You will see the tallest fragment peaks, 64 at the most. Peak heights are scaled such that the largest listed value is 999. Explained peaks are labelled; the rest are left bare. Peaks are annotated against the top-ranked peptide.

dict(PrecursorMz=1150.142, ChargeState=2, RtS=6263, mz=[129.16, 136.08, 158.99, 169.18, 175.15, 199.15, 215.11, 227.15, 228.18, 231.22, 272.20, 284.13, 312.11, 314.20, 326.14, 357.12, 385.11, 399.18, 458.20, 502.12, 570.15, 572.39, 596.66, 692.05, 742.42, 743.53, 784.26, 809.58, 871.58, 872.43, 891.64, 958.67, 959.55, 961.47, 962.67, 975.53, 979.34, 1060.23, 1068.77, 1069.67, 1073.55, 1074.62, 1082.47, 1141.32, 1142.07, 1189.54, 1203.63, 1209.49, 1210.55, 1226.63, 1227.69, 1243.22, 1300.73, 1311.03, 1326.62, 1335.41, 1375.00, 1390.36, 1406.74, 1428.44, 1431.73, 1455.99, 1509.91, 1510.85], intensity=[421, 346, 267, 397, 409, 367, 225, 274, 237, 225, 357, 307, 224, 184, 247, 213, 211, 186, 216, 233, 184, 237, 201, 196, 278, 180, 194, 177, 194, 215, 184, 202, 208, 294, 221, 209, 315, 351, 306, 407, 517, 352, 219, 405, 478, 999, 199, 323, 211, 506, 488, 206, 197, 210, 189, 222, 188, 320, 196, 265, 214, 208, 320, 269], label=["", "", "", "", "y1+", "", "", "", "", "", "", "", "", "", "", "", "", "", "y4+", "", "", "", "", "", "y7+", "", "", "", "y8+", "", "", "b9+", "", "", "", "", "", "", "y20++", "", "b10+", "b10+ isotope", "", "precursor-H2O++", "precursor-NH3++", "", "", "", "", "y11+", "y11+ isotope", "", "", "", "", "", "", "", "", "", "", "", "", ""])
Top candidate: YGNRGLALLDLIEEGNLGLIR
Confidence in the match: 90%
Modifications: none
Theoretical neutral mass: 2298.2696 Da
Intensity explained: 24%
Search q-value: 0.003
Precursor neutral mass: 2298.269 Da
Residues whose order the peaks leave open: G2-L9, L11-E13, G15-L17, G18-I20

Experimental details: Proteolysis: trypsin. Instrument and fragmentation method: Orbitrap Fusion, HCD. Fragment tolerance: 0.5 m/z.